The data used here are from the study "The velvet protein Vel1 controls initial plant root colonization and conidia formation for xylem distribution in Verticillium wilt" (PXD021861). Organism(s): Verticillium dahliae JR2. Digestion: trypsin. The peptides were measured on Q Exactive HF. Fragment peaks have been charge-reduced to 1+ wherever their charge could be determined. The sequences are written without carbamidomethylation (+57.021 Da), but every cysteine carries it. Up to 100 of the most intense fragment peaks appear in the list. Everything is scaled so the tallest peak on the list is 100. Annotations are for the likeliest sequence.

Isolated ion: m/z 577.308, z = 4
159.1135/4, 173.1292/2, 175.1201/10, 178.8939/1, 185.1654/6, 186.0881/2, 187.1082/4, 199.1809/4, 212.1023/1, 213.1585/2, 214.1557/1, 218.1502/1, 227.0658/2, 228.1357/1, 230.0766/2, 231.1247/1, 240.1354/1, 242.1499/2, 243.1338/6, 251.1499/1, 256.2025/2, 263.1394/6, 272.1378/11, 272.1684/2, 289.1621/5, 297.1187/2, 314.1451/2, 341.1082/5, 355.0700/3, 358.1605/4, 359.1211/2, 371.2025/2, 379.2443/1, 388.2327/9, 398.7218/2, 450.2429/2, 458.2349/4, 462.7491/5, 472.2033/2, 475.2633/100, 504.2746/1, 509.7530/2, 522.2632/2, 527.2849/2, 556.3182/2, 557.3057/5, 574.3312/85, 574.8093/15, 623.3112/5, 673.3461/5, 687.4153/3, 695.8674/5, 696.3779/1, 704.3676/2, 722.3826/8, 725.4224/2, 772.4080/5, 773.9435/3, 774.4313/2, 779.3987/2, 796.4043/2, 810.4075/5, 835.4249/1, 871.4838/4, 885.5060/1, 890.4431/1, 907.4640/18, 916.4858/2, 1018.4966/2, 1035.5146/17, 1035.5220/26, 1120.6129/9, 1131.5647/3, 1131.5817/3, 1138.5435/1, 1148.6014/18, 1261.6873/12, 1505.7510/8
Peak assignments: {"y(1) +R": 175.1201, "y(2) +N": 289.1621, "y(3) +V": 388.2327, "y(4) +S": 475.2633, "y(5) +V": 574.3312, "y(6) +I": 687.4153, "y(8) +DN": 916.4858, "b(3) +KHL": 379.2443, "b(5) +ED": 623.3112, "b(6) +V": 722.3826, "b(7) +G": 779.3987, "b(8) +Q": 907.4640, "b(9) +Q": 1035.5220, "b(10) +I": 1148.6014, "b(10)^2": 574.8093, "b(11) +I": 1261.6873, "b(12)^2 +E": 695.8674, "b(13) +D": 1505.7510, "b(14)^2 +N": 810.4075, "b(18)^3": 673.3461, "y(2)-17": 272.1378, "y(3)-17": 371.2025, "y(4)-17": 458.2349, "y(5)-18": 556.3182, "y(5)-17": 557.3057, "b(6)-18": 704.3676, "b(8)-17": 890.4431, "b(9)-17": 1018.4966, "b(9)-17^2": 509.7530, "b(10)-17": 1131.5817, "a(10)": 1120.6129, "int VS-28": 159.1135, "int IV-28": 185.1654, "int GQ": 186.0881, "int VS": 187.1082, "int IV": 213.1585, "int QI-28": 214.1557, "int NI": 228.1357, "int DN": 230.0766, "int QI": 242.1499, "int LE": 243.1338, "int HL": 251.1499, "int GQQ": 314.1451, "int EDN-18": 341.1082, "int LED": 358.1605, "int EDN": 359.1211, "int IEDN": 472.2033}
Ranking:
#1 KHLEDVGQQIIEDNIVSVNR: 99%
Chemical formula: C98H164N30O34
Explained intensity: 84%
Backbone bonds with an ion: 16 of 19
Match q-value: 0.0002
Order not shown by the fragments: K1-L3, E4-D5